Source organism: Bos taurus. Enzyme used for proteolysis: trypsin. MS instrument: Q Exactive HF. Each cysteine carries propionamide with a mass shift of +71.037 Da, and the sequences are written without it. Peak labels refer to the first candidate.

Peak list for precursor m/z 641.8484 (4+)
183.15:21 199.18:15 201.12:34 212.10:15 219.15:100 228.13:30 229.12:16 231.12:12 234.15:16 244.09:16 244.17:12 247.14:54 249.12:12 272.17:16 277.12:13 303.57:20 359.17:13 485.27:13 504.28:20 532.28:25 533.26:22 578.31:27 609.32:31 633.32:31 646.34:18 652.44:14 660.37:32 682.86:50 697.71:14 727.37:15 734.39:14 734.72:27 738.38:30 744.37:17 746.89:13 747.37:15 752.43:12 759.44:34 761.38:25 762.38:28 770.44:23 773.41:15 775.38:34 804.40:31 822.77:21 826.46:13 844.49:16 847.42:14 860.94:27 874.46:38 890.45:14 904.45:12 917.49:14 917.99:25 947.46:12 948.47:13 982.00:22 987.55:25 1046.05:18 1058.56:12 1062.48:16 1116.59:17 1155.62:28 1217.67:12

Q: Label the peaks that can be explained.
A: internal LD-CO = 201.12, a2 = 219.15, internal VQ = 228.13, internal LD = 229.12, internal DQ = 244.09, b2 = 247.14, internal FT = 249.12, y8-H2O++ = 485.27, y4 = 532.28, y10++ = 609.32, y5 = 660.37, y11++ = 682.86, y17+++ = 697.71, y12-NH3++ = 738.38, y12++ = 746.89, y6 = 759.44, y19+++ = 773.41, y13++ = 804.40, b7-H2O = 826.46, b7 = 844.49, y14++ = 860.94, y15++ = 917.49, y15++ isotope = 917.99, y16++ = 982.00, y8 = 987.55, y17++ = 1046.05, y9 = 1116.59, y10 = 1217.67

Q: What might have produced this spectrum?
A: VFVQKEILDQFTEEVVKQTQR (secure)
Likely co-fragmented peptide: QLSQSLLPAIVELAEDAK [z=3] - y6 = 646.34, b7 = 770.44, y7 = 775.38, y10 = 1058.56, y11 = 1155.62